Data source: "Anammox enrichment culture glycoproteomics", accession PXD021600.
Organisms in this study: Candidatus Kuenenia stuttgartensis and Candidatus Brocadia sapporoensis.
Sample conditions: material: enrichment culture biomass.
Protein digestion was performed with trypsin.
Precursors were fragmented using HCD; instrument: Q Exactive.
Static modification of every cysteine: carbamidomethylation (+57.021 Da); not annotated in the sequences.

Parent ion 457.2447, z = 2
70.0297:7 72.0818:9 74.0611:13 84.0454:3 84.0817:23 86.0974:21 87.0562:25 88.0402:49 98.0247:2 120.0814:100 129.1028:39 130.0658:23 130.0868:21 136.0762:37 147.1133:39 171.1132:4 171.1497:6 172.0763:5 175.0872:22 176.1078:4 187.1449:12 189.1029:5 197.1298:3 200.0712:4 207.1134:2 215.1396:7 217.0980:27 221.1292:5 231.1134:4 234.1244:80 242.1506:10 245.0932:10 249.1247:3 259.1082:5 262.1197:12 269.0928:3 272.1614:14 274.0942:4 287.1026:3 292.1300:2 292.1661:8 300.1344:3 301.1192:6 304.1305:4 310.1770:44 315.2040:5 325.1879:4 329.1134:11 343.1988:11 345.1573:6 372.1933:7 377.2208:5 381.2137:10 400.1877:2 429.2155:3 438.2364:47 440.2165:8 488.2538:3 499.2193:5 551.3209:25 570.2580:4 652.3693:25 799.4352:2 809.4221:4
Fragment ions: y(1) +K = 147.1133; y(2) +Y = 310.1770; y(3) +A = 381.2137; y(4) +G = 438.2364; y(5) +L = 551.3209; y(6) +T = 652.3693; y(7) +F = 799.4352; b(2) +NF = 262.1197; y(1)-H2O = 129.1028; y(1)-NH3 = 130.0868; y(2)-H2O = 292.1661; b(2)-NH3 = 245.0932; b(3)-H2O = 345.1573; a(1) = 87.0562; a(2) = 234.1244; internal LG = 171.1132; internal TL-CO = 187.1449; internal TL-H2O = 197.1298; internal TL = 215.1396; internal FT-CO = 221.1292; internal FT-H2O = 231.1134; internal LGA = 242.1506; internal FT = 249.1247; internal TLG = 272.1614; internal GAY = 292.1300; internal TLGA = 343.1988; T immonium = 74.0611; K-NH3 immonium = 84.0817; L/I immonium = 86.0974; F immonium = 120.0814; Y immonium = 136.0762
Top candidate: NFTLGAYK (0.99)
Modifications: none
Molecular formula: C43H64N10O12
Monoisotopic mass: 912.4705 Da
Precursor mass error: +4.7 ppm
Intensity explained: 72%
Backbone bonds with an ion: 7 of 7
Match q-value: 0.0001
Source protein: C-type diheme-containing protein (KsCSTR_49500, Q1PVE1)
Location: 77-84
Organism: Kuenenia stuttgartiensis
Neutral mass: 912.475 Da